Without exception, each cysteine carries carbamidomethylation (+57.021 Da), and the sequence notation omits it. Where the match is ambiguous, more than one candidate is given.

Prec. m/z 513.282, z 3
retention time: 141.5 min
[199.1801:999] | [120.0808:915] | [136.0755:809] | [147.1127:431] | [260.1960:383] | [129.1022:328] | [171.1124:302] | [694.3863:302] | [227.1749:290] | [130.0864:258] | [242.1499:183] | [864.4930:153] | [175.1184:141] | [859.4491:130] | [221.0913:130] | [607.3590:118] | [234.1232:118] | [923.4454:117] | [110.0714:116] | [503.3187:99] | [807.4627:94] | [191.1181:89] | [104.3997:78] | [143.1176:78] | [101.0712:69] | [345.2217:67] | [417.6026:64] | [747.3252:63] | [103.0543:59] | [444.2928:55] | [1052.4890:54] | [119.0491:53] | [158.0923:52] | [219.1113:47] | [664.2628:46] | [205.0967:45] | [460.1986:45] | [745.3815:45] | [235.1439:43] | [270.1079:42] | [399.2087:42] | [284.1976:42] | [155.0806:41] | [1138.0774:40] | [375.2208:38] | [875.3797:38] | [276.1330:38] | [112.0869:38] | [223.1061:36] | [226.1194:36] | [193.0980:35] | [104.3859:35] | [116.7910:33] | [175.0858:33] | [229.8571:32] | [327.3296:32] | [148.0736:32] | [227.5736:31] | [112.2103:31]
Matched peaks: 147.1127 -> y1 +K, 260.1960 -> y2 +I, 375.2208 -> y3 +D, 503.3187 -> y4 +K, 923.4454 -> y8, 227.1749 -> b2 +LI, 129.1022 -> y1-H2O, 130.0864 -> y1-NH3, 859.4491 -> y8-CH4SO, 199.1801 -> a2, 143.1176 -> LG-CO internal, 171.1124 -> LG internal, 191.1181 -> AF-CO internal, 205.0967 -> FG internal, 219.1113 -> AF internal, 242.1499 -> LGA internal, 276.1330 -> GAF internal, 284.1976 -> ILG internal, 120.0808 -> immonium F
First choice: LILGAFGM[+15.9949]TDKDIK - 90%
Elemental formula: C69H116N16O21S
Monoisotopic mass: 1536.8222 Da
Bonds covered: 6 of 13
Taxon: Bordetella bronchiseptica
Order not fixed by the main ion series: L3-F6, G7-D10

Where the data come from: Sample origin: Bordetella bronchiseptica. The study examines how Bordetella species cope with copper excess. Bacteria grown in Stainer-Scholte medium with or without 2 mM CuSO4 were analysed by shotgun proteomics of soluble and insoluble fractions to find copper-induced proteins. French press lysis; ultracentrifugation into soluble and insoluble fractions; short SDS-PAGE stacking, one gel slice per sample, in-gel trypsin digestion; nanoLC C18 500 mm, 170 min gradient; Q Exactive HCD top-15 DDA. Sample details: material: cells; medium: Stainer-Scholte medium. The protein sample was treated with trypsin for digestion. Recorded on Q Exactive.